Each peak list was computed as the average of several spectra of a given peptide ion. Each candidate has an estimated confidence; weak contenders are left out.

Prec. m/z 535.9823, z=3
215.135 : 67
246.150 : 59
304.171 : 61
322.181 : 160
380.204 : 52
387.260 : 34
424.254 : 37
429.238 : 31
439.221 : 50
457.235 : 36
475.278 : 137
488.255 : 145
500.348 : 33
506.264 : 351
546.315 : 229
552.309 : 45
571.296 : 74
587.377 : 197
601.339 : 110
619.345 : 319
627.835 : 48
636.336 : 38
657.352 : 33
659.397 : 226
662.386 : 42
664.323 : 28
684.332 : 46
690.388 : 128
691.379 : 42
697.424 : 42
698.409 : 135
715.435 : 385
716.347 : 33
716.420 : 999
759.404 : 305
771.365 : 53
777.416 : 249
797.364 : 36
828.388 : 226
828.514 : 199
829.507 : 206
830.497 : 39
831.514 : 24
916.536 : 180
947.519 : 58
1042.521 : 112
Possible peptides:
1. HAIPSLASLGLAGGTIK (0.99)
Molecular formula: C72H124N20O21
Stretches of unproven order: H1-I3, P4-S5, G13-K17
Fragment ions: 475.278 -> y5 | 546.315 -> y6 | 659.397 -> y7 | 716.420 -> y8 | 829.507 -> y9 | 916.536 -> y10 | 322.181 -> b3 | 506.264 -> b5 | 619.345 -> b6 | 690.388 -> b7 | 777.416 -> b8 | 947.519 -> b10 | 698.409 -> y8-18 | 304.171 -> b3-18 | 488.255 -> b5-18 | 601.339 -> b6-18 | 759.404 -> b8-18 | 380.204 -> b8-18^2+ | 662.386 -> a7 | 215.135 -> internal TI | 830.497 -> y9 13C | 831.514 -> y9 13C2

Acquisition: Biological source: Zea mays. How were the ions fragmented? By CID.